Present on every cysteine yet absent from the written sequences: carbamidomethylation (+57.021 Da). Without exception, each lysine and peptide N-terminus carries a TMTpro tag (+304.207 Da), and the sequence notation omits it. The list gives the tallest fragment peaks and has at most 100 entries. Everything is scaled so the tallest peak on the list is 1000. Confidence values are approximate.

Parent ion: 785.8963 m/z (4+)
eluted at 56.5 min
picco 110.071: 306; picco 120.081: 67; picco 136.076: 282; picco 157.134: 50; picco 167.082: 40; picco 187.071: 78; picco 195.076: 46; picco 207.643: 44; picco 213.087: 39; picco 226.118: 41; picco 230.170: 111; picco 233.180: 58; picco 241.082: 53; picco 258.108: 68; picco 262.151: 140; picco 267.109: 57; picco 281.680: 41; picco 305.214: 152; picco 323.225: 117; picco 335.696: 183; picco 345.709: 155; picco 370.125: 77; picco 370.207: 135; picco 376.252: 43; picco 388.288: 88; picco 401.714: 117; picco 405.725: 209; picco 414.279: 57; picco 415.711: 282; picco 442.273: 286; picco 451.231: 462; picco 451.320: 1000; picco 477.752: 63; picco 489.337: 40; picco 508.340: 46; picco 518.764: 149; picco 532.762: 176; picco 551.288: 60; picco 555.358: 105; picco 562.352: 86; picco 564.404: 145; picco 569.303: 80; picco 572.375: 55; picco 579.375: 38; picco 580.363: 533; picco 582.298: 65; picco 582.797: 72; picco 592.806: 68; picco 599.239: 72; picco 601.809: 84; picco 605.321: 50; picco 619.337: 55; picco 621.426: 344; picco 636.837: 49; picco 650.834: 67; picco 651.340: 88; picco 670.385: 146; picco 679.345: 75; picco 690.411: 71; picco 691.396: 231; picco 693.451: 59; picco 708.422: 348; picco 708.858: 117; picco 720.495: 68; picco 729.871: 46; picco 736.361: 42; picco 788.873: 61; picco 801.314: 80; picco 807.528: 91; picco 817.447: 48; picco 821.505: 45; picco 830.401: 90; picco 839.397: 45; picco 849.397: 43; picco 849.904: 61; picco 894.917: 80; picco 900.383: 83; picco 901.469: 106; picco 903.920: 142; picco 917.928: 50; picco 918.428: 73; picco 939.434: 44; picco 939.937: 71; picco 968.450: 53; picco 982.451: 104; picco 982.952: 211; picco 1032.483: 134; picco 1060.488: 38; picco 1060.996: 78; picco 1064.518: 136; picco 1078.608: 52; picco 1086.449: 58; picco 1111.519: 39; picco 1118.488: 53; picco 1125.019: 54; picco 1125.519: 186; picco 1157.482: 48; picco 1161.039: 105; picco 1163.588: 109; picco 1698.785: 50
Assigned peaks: imm(H) at 110.071, imm(Y) at 136.076, int. GE at 187.071, int. QE at 258.108, int. EH at 267.109, y2-H2O^2 at 281.680, cleaved tag at 305.214, b3^2 at 335.696, y3-H2O^2 at 345.709, a1 at 414.279, b4^2 at 415.711, b1 at 442.273, b5^2 at 451.231, y1 at 451.320, b6^2 at 532.762, b2 at 555.358, y2-H2O at 562.352, y2 at 580.363, b7^2 at 582.298, b7^2 M+1 at 582.797, b3 at 670.385, y3-H2O at 690.411, y3-NH3 at 691.396, y3 at 708.422, y4 at 821.505, b11^2 at 849.397, b11^2 M+1 at 849.904, b12^2 at 917.928, b12^2 M+1 at 918.428, b13^2 at 982.451, b13^2 M+1 at 982.952, b15^2 at 1060.488, b15^2 M+1 at 1060.996, b6 at 1064.518, y7 at 1078.608, b16^2 at 1125.019, b7 at 1163.588
Likeliest peptide: HIDCAYVYQNEHEVGEAIQEK, 99%
Chemical formula: C125[13C]14H212N32[15N]4O44S
Theoretical neutral mass: 3139.5530 Da
Mass error: +1.0 ppm
Bonds covered: 17 of 20
Protein: Aldo-keto reductase family 1 member B10 (AKR1B10, O60218)
Position in protein: 42-62
Stretches of unproven order: Y8-E11

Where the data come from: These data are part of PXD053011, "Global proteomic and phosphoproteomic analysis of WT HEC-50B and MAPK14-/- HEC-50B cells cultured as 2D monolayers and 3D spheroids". Derived from Homo sapiens. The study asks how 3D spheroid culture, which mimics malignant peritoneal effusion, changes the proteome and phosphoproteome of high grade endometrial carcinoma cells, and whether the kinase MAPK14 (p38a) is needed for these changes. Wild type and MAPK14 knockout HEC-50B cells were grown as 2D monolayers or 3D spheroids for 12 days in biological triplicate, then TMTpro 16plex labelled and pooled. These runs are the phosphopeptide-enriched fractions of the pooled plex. Recorded for this sample: strain: HEC-50B; material: cells; time: 12 days culture; extract: phosphopeptides (Fe-NTA enrichment); mixed conditions: wild type and MAPK14 knockout, 2D monolayer and 3D spheroid; fraction: 2. Proteins were digested with trypsin. Instrument: Orbitrap Exploris 480 (fragmentation by HCD).